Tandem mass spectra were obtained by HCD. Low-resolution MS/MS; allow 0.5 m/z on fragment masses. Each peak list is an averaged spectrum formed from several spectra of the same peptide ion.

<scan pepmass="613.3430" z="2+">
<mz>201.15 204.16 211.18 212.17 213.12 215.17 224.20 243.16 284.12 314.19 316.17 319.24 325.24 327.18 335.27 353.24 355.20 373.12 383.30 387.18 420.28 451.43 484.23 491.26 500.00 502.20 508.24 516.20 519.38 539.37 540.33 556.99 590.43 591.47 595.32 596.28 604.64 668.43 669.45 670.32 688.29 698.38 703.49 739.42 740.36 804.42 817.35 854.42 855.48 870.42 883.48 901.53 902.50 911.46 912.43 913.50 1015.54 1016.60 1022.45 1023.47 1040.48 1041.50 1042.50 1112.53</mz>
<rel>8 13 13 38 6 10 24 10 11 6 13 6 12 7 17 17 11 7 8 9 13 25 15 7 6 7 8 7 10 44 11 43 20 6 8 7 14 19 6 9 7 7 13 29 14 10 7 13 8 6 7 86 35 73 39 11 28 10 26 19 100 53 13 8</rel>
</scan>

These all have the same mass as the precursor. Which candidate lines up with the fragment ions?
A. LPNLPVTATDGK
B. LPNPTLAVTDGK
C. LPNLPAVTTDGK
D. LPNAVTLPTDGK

B = LPNPTLAVTDGK.

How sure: secure, 99%
Fragment ions: 204.16 -> y2, 211.18 -> b2, 319.24 -> y3, 325.24 -> b3, 420.28 -> y4, 451.43 -> y9^2+, 502.20 -> y5-NH3, 508.24 -> y10^2+, 519.38 -> y5, 556.99 -> y11^2+, 590.43 -> y6, 591.47 -> y6 M+1, 604.64 -> precursor-H2O^2+, 703.49 -> y7, 804.42 -> y8, 883.48 -> y9-H2O, 901.53 -> y9, 902.50 -> y9 M+1, 1015.54 -> y10, 1016.60 -> y10 M+1, 1022.45 -> b10, 1023.47 -> b10 M+1, 1112.53 -> y11